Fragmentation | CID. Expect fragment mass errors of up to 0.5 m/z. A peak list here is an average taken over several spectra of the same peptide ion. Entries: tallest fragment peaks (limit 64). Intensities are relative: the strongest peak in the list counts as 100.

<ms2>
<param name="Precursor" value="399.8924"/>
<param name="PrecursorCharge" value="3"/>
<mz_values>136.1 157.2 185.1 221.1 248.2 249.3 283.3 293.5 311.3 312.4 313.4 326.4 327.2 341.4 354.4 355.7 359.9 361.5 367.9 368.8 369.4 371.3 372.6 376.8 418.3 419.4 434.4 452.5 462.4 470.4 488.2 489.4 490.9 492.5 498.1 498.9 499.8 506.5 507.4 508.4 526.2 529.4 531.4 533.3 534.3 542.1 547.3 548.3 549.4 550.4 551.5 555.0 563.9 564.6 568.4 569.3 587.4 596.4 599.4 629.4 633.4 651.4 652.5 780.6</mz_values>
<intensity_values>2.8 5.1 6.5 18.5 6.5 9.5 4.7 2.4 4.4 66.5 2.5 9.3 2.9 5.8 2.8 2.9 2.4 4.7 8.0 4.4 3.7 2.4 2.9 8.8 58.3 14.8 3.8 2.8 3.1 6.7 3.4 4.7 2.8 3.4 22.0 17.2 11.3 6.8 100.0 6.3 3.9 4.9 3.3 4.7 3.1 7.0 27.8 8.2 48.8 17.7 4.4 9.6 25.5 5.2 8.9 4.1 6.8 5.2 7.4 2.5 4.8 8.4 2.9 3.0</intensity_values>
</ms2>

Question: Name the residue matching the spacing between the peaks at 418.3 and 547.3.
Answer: Spacing 129.0 -> glutamate (E), residue mass 129.0.

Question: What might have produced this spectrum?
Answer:
#1 ALRFYEGLTK: 99%

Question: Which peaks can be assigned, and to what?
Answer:
ion	m/z
y2 +TK	248.2
y4 +GL	418.3
y5 +E	547.3
y8^2+ +RFY	507.4
y9^2+ +L	563.9
b2 +AL	185.1
b3 +R	341.4
b4 +F	488.2
b5 +Y	651.4
b5^2+	326.4
y9-H2O^2+	555.0
a2	157.2
imm. Y	136.1
y5 isotope	548.3
b5 isotope	652.5

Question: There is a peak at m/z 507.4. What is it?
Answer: The signal at m/z 507.4 corresponds to y8^2+, namely the last 8 residues (RFYEGLTK), charge 2+.

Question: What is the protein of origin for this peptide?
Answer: Protein transport protein sec23-1 (sec231, O74873), residues 323 to 332.